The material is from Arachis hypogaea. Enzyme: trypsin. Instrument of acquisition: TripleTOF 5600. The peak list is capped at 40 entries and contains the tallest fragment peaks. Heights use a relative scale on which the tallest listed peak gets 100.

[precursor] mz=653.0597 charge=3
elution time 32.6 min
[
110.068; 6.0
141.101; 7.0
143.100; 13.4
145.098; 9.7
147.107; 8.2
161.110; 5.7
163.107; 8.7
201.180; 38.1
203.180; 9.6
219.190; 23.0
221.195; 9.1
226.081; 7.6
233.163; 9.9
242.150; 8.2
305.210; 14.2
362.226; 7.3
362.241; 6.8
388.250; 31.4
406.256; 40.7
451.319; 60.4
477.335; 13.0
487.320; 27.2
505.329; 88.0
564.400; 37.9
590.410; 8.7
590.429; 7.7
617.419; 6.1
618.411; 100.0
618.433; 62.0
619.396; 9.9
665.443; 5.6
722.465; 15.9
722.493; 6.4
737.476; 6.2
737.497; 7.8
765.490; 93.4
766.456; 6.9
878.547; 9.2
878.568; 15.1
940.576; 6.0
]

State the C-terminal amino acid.
Lysine (K).

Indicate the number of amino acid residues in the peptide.
The peptide is 12 residues long.

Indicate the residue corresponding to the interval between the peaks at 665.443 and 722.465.
Measured gap 57.022 versus residue mass 57.021: a match to glycine (G).

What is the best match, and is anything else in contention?
[+304.2054]-TVLFLQNDGTLK[+304.2054], 0.99

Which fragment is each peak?
internal LQ 242.150, cleaved tag 305.210, b1 406.256, y1 451.319, a2 477.335, b2-H2O 487.320, b2 505.329, y2 564.400, a3 590.410, b3 618.411, y3 665.443, y4 722.465, b4 765.490, b5 878.568